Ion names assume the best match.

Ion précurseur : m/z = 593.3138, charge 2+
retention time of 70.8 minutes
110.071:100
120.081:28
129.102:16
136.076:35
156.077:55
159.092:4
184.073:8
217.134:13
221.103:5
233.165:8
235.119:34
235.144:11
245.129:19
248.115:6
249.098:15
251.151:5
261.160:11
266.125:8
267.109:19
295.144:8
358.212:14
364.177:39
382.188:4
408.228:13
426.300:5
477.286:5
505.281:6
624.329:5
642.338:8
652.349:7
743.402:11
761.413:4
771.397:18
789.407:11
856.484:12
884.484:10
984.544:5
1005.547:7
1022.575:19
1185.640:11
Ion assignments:
ion	m/z
imm H	110.071
imm F	120.081
y1	156.077
int PF-CO	217.134
int FL-CO	233.165
b2	235.119
int PF	245.129
int FL	261.160
y2-H2O	266.125
y2-NH3	267.109
int FF	295.144
int PFL	358.212
b3-H2O	364.177
b3	382.188
int FLF	408.228
int PFLF	505.281
b5-H2O	624.329
b5	642.338
int PFLFF	652.349
a6	761.413
b6-H2O	771.397
b6	789.407
b7-H2O	884.484
Likeliest peptide: HPFLFFIQH
Match confidence: 99%
PTMs: none | Chemical formula: C61H80N14O11 | Theoretical neutral mass: 1184.6131 Da | Precursor error: -0.0 ppm | Backbone bonds with an ion: 5 of 8 | Source protein: Serpin B6 (SERPINB6, P35237) | Taxon: Homo sapiens | Observed mass: 1184.613 Da | Stretches of unproven order: H1-P2, L4-F5, I7-Q8

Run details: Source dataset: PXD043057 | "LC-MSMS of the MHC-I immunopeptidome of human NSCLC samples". Sample: Homo sapiens. Sample conditions: material: lung tumor tissue; clinical group: non-small cell lung carcinoma; extract: MHC class I immunoprecipitation (W6/32), eluted peptides. The peptides were analyzed without enzymatic digestion. Measurements were performed with orbitrap as the instrument.